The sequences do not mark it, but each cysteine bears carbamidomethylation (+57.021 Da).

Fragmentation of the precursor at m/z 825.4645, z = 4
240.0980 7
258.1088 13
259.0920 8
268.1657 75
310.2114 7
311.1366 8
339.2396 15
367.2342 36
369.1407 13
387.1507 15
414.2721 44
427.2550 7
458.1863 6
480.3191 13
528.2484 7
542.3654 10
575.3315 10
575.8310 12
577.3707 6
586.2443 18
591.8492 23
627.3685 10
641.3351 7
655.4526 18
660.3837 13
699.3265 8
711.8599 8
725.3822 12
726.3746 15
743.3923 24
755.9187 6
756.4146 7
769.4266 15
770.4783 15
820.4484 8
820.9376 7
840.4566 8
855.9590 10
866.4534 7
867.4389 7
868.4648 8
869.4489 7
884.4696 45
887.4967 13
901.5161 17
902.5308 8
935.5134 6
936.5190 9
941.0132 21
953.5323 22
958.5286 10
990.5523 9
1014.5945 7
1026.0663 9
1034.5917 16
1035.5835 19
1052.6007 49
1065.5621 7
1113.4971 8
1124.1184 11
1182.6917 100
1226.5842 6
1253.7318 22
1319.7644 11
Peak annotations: 240.0980 internal EQ-H2O | 258.1088 internal EQ | 259.0920 internal EE | 268.1657 internal PVA | 310.2114 internal PIV | 339.2396 internal LKP | 367.2342 internal VPVA | 369.1407 internal EEQ-H2O | 387.1507 internal EEQ | 414.2721 y_4 | 427.2550 b_4 | 458.1863 internal AEEQ | 480.3191 internal PVAVI | 528.2484 internal PALMD | 542.3654 y_5 | 577.3707 internal PIVPVA | 591.8492 y_11^2 | 627.3685 y_12^2 | 641.3351 internal PALMDL | 655.4526 y_6 | 725.3822 b_7-H2O | 726.3746 b_7-NH3 | 743.3923 b_7 | 755.9187 y_14^2 | 756.4146 y_14^2 13C | 770.4783 y_7 | 820.4484 y_15^2 | 855.9590 y_16^2 | 884.4696 y_17^2 | 901.5161 y_8 | 935.5134 b_9-H2O | 941.0132 y_18^2 | 953.5323 b_9 | 990.5523 y_19^2 | 1014.5945 y_9 | 1026.0663 y_20^2 | 1034.5917 b_10-H2O | 1052.6007 b_10 | 1124.1184 y_22^2 | 1182.6917 y_11 | 1253.7318 y_12 | 1319.7644 b_13
Top candidate: LALETNTPIVPVAVIGAEEQAPALMDLKPVAK
P(correct): 99%
Competing matches: n/a
Precursor mass error: +0.9 ppm; Matched intensity: 78%; Protein match: Acyltransferase domain protein (MXAN_1946, Q1DAY9); Residues: 213-244

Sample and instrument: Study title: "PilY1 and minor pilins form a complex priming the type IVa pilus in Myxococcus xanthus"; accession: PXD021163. Taxon: Myxococcus xanthus DK 1622. Conditions of this sample: strain: DK1622 derivative. The proteins had been digested by trypsin. For these measurements the instrument was Q Exactive.